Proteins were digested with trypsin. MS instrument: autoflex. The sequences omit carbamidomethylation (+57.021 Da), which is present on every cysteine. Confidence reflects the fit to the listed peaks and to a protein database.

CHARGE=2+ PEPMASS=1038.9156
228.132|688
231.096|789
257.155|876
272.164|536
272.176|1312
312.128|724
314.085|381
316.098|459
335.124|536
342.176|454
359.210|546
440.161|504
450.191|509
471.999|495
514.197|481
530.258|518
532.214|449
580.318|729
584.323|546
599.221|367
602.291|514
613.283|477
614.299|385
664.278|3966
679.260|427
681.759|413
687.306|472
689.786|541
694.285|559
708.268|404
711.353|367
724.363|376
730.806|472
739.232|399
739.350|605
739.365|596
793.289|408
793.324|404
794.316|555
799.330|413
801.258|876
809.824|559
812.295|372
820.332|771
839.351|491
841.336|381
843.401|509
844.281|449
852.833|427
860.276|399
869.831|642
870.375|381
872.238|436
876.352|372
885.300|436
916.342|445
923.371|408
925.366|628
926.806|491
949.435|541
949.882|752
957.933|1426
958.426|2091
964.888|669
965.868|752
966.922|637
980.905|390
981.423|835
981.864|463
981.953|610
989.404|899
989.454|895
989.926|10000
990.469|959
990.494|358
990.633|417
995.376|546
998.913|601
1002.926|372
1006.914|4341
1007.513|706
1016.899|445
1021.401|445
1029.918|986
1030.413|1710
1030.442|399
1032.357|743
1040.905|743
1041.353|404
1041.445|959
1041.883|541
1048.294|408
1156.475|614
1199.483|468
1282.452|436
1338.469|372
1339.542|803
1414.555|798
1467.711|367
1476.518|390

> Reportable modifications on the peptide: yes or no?
Yes, the following: oxidation on M5 and phosphorylation on S15.

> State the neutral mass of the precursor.
In daltons, 2075.817, from (m/z − 1.00728) × 2.

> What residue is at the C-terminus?
Arginine, written R.

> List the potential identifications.
VQNLM[Oxidation]HGDEDEEPQS[Phospho]PR
ID confidence: fairly high

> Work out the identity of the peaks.
989.926  precursor-H3PO4 2+
1006.914  precursor-CH4SO 2+
664.278  y5
1030.413  precursor-NH3 2+
272.176  y2
1029.918  precursor-H2O 2+
989.404  y16 2+
228.132  b2
925.366  y15 2+
739.350  b6
602.291  b5
342.176  b3
916.342  y15-H2O 2+
793.324  y6
876.352  y15-H3PO4 2+
1338.469  y11
711.353  a6

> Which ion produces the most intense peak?
The peak at m/z 989.926 comes from precursor-H3PO4 2+, that is, the whole peptide after loss of phosphoric acid.

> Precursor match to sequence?
Error -4.3 ppm vs. calculated m/z 1038.9201.